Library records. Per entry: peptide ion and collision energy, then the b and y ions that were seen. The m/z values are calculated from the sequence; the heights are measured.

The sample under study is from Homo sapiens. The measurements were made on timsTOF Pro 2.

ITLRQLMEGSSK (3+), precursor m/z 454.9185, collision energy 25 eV
234.145;17 y(2)
321.177;18 y(3)
378.198;25 y(4)
484.324;22 b(4)
507.241;27 y(5)
518.266;21 y(9)++
574.808;40 y(10)++
612.383;21 b(5)
625.332;100 y(11)++
638.281;45 y(6)
725.467;17 b(6)
751.365;13 y(7)
856.507;15 b(7)
879.424;22 y(8)

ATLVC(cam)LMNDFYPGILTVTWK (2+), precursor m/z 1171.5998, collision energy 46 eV
286.176;100 b(3)
385.245;87 b(4)
434.240;46 y(3)
545.275;43 b(5)
634.356;93 y(5)
658.359;63 b(6)
747.440;58 y(6)
789.400;58 b(7)
860.524;62 y(7)
903.443;21 b(8)
1014.598;46 y(9)
1018.470;40 b(9)
1165.538;51 b(10)
1177.662;30 y(10)
1324.730;28 y(11)
1328.601;70 b(11)
1553.800;12 y(13)

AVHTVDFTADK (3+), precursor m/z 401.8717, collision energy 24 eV
262.140;100 y(2)
291.150;93 y(5)++
308.172;79 b(3)
333.177;66 y(3)
409.219;51 b(4)
434.225;65 y(4)
508.288;25 b(5)
517.251;78 y(9)++
581.293;59 y(5)
623.315;69 b(6)
896.436;34 y(8)

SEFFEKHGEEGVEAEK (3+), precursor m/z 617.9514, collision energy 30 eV
217.082;90 b(2)
364.150;51 b(3)
606.796;63 y(11)++
632.325;61 y(6)
671.318;85 y(12)++
744.852;100 y(13)++
753.331;80 b(13)++
761.368;50 y(7)
818.386;47 y(14)++
947.432;64 y(9)
962.437;35 b(8)
1084.491;25 y(10)

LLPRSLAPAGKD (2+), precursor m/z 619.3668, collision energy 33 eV
319.161;46 y(3)
487.251;100 y(5)
558.288;38 y(6)
680.445;39 b(6)
751.482;50 b(7)
919.572;61 b(9)
976.594;32 b(10)
1011.558;27 y(10)